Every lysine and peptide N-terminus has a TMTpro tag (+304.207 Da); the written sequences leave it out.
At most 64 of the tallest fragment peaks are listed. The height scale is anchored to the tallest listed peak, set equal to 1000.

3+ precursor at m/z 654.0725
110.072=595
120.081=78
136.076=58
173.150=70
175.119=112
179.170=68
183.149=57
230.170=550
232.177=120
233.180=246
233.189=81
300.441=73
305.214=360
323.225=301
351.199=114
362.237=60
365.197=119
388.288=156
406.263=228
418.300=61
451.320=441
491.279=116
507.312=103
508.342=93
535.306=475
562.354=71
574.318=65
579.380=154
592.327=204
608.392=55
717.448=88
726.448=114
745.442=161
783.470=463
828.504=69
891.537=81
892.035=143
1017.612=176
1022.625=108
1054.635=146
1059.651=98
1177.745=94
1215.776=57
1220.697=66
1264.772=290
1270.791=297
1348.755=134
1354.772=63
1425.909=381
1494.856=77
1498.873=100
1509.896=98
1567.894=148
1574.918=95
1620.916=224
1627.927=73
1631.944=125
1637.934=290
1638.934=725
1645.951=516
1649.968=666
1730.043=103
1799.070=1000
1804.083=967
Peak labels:
y1 +K 451.320
y2 +Q 579.380
y3 +F 726.448
y4 +G 783.470
y5 +K 1215.776
y5(2+) 608.392
y7 +PI 1425.909
b1 +T 406.263
b2 +E 535.306
b4 +PI 745.442
b5 +K 1177.745
b8 +GFQ 1509.896
y2-NH3 562.354
a2 507.312
a4 717.448
imm F 120.081
intact tag 305.214
Peptide matches: {"TEPIKGFQK": 0.99}
Modified residues: only the fixed ones | Precursor error: -0.9 ppm | Matched intensity: 25% | Bonds covered: 7 of 8 | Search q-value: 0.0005 | Observed mass: 1959.196 Da | Residues the ladder does not order: P3-I4

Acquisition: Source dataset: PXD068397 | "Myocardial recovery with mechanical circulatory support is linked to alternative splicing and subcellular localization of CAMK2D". This sample is of Homo sapiens origin. Protein cleavage by trypsin. The instrument in this experiment was Q Exactive HF-X. The peak lists were processed by MaxQuant, which moves fragments of known charge to their 1+ m/z.